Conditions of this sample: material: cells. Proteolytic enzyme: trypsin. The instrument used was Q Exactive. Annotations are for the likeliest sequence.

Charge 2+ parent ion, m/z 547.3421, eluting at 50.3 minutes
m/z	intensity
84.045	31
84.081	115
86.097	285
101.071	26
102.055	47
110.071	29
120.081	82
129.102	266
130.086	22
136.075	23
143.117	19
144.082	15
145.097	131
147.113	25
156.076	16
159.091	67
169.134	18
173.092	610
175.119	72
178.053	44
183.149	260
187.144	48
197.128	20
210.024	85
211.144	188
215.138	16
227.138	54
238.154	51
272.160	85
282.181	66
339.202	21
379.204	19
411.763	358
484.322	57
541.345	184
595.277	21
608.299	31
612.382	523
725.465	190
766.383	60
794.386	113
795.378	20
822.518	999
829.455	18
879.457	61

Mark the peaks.
175.119 y1+ | 484.322 y4+ | 541.345 y5+ | 612.382 y6+ | 725.465 y7+ | 822.518 y8+ | 411.763 y8++ | 173.092 b2+ | 272.160 b3+ | 145.097 a2+ | 169.134 internal-VP-CO | 183.149 internal-PL-CO | 197.128 internal-VP | 211.144 internal-PL | 282.181 internal-PLA | 339.202 internal-PLAG | 86.097 imm L/I

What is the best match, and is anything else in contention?
TAVPLAGPLVR
Conf.: very strong, 99%
Lower-ranked matches: n/a

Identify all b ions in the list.
b2 and b3.

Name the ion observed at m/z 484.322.
m/z 484.322 represents y4+, namely the last 4 residues (PLVR), charge 1+.

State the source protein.
DUF3817 domain-containing protein (RAM_12640, A0A9R0NUT0), residues 10 to 20.

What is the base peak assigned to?
Assignment for m/z 822.518: y8+, i.e. the last 8 residues (PLAGPLVR), charge 1+.